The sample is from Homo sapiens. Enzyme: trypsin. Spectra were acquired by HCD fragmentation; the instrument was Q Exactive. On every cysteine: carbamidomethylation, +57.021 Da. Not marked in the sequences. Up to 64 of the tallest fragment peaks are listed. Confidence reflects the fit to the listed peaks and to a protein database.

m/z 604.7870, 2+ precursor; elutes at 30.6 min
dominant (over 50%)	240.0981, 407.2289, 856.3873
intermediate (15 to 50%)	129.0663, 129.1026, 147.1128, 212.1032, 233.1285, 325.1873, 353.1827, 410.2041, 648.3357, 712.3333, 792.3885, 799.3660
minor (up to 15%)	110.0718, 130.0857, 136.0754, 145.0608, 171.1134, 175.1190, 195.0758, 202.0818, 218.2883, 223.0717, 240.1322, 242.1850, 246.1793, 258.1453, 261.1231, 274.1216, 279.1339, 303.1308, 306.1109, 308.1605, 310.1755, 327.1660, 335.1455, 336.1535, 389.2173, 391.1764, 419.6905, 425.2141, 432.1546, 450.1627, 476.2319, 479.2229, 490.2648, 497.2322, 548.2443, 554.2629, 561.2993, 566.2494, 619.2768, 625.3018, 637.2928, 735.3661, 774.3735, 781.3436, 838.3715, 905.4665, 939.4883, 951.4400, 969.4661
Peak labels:
129.1026 → y1-H2O
130.0857 → y1-NH3
136.0754 → immonium Y
145.0608 → internal-GS
147.1128 → y1
171.1134 → internal-IG
212.1032 → a2
223.0717 → b2-NH3
233.1285 → internal-PY-CO
240.0981 → b2
240.1322 → internal-IGS-H2O
258.1453 → internal-IGS
261.1231 → internal-PY
303.1308 → internal-GSSA
306.1109 → internal-SAM[Oxidation]
310.1755 → y2
325.1873 → a3
336.1535 → b3-NH3
353.1827 → b3
389.2173 → y3-H2O
407.2289 → y3
410.2041 → b4
419.6905 → y8-H2O 2+
476.2319 → y9-H2O 2+
479.2229 → b5-H2O
490.2648 → y4-CH4SO
497.2322 → b5
554.2629 → y4
561.2993 → y5-CH4SO
625.3018 → y5
637.2928 → b7-H2O
648.3357 → y6-CH4SO
712.3333 → y6
735.3661 → y7-CH4SO
792.3885 → y8-CH4SO
799.3660 → y7
838.3715 → y8-H2O
856.3873 → y8
905.4665 → y9-CH4SO
969.4661 → y9
Peptide: [Gln->pyro-Glu]-QQIGSSAM[Oxidation]PYK
Confidence in the match: very high, 99%
Alternatives: nothing close
Chemical formula: C52H81N13O18S | Mass error: +4.2 ppm | Share of listed intensity explained: 84% | Protein match: Adenylosuccinate lyase (ADSL, P30566) | Stretches of unproven order: Q1-Q2